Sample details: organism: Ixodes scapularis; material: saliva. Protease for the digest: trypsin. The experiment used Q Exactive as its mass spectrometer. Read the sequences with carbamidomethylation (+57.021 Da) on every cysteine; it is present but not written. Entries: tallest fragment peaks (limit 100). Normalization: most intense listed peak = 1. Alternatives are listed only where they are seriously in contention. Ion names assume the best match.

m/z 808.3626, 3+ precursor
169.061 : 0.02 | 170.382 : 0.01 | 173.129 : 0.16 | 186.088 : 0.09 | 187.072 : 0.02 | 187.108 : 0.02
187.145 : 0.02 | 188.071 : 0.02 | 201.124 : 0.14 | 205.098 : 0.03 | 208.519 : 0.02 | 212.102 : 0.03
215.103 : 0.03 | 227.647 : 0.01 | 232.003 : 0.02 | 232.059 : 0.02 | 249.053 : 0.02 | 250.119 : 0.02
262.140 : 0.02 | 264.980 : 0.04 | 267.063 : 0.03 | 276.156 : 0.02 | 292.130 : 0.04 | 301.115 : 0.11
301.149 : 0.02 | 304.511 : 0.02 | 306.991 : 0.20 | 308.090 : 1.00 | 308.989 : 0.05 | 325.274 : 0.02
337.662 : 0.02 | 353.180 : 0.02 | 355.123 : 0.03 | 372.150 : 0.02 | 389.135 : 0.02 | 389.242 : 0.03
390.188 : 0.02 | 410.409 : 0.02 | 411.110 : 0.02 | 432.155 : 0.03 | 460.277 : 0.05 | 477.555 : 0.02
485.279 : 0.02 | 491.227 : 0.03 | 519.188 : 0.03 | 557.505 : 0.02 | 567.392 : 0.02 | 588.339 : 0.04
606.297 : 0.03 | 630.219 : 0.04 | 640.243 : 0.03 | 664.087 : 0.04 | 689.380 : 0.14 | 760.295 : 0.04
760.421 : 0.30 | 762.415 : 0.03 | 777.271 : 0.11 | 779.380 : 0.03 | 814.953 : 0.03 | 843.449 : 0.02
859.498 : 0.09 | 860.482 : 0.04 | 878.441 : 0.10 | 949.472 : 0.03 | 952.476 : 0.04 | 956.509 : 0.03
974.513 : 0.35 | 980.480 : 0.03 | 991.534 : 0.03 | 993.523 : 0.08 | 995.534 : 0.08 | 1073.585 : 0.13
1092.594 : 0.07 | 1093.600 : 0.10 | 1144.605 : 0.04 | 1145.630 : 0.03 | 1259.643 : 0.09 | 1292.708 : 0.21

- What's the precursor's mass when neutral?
  The value is 2422.066 Da, the product of (m/z − 1.00728) and 3.

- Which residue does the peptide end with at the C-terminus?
  K, lysine.

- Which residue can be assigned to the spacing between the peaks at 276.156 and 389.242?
  Measured gap 113.086 versus residue mass 113.084: a match to leucine or isoleucine (L/I).

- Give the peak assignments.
  y9 at 974.513 | y7 at 760.421 | y6 at 689.380 | y10 at 1073.585 | b7 at 777.271 | b3 at 301.115 | y12 at 1259.643 | y8 at 859.498 | b2 at 186.088 | y4 at 460.277 | y5 at 588.339 | b6-H2O at 630.219 | y9-H2O at 956.509 | b4 at 432.155 | b5 at 519.188 | y3 at 389.242 | internal QQD at 372.150 | b2-NH3 at 169.061 | y2 at 276.156 | internal ATQ at 301.149

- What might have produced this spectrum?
  #1 NADMSEEMQQDAVDVATQALEK [99%]

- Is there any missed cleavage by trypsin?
  Missed sites: 0.

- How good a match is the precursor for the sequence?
  +1.3 ppm, based on a calculated m/z of 808.3615.